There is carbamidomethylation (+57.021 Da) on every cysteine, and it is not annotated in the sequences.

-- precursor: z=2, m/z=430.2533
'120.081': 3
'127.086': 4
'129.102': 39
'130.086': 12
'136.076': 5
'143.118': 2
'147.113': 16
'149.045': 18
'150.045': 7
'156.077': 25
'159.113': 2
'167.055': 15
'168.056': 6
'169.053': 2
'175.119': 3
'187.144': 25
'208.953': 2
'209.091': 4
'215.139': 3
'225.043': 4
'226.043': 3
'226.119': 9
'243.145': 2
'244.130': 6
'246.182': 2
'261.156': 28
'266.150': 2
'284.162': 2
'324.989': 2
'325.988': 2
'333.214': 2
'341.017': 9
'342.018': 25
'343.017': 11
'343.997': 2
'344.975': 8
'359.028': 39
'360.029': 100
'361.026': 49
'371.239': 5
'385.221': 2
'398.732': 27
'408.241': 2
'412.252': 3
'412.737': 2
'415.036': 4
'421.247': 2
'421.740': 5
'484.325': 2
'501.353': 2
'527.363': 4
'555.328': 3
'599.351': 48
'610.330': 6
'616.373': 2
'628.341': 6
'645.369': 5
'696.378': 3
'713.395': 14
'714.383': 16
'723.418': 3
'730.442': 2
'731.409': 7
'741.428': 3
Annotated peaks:
  129.10 y1-H2O
  130.09 y1-NH3
  147.11 y1
  187.14 a2
  215.14 b2
  243.15 y2-H2O
  244.13 y2-NH3
  261.16 y2
  371.24 b3
  385.22 int. RLD
  421.25 parent-H2O 2+
  421.74 parent-NH3 2+
  484.33 b4
  599.35 b5
  628.34 y5-NH3
  645.37 y5
  713.40 b6
  741.43 y6-NH3
Potential peptides:
1. TIRLDNK: 0.99
Mods: none
Monoisotopic mass: 858.4923 Da
Error: -0.3 ppm
Cleavages seen: 5 of 6
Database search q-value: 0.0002
From protein: Apolipoprotein M (A0A8C4EH70)

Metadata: The sample was taken from Dicentrarchus labrax. Experimental condition: material: blood serum. The protein sample was treated with trypsin for digestion. These spectra were measured on Orbitrap Exploris 480.